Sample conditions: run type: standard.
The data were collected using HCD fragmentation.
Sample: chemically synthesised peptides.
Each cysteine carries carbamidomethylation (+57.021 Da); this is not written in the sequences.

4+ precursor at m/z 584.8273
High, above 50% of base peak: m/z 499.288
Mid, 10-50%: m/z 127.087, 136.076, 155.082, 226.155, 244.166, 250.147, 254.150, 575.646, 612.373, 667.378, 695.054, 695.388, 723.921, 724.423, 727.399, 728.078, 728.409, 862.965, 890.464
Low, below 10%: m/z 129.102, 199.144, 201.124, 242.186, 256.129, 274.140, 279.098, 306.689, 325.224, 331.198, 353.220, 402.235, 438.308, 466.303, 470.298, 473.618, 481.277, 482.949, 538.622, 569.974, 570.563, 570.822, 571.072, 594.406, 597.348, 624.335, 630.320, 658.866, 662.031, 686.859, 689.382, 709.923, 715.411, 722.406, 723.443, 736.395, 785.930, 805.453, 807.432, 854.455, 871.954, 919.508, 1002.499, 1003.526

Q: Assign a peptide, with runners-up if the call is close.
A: GPVVLKEPEKQQLYDIPASPK
Assignment confidence: 0.99
Next best: none in contention

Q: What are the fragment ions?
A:
ion	m/z
a(2)	127.087
y(1)-H2O	129.102
imm Y	136.076
b(2)	155.082
int VV	199.144
a(3)	226.155
int LK	242.186
y(2)	244.166
y(5)^2	250.147
b(3)	254.150
int PAS	256.129
int YD	279.098
y(6)^2	306.689
a(4)	325.224
y(3)	331.198
b(4)	353.220
y(4)	402.235
a(5)	438.308
b(5)	466.303
int VLKE	470.298
y(5)-H2O	481.277
b(13)^3	482.949
y(5)	499.288
y(14)^3	538.622
b(15)^3	575.646
y(6)	612.373
y(16)^3	624.335
b(12)-NH3^2	658.866
y(17)^3	662.031
b(12)^2	667.378
y(18)^3	695.054
y(18)^3+i	695.388
b(13)-NH3^2	715.411
b(7)	723.443
b(13)^2	723.921
b(13)^2+i	724.423
y(7)	727.399
y(19)^3	728.078
y(19)^3+i	728.409
b(14)^2	805.453
y(14)^2	807.432
b(15)-NH3^2	854.455
b(15)^2	862.965
y(15)^2	871.954
y(8)	890.464
b(16)^2	919.508

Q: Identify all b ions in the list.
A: b2, b3, b4, b5, b7, b12, b13, b14, b15 and b16.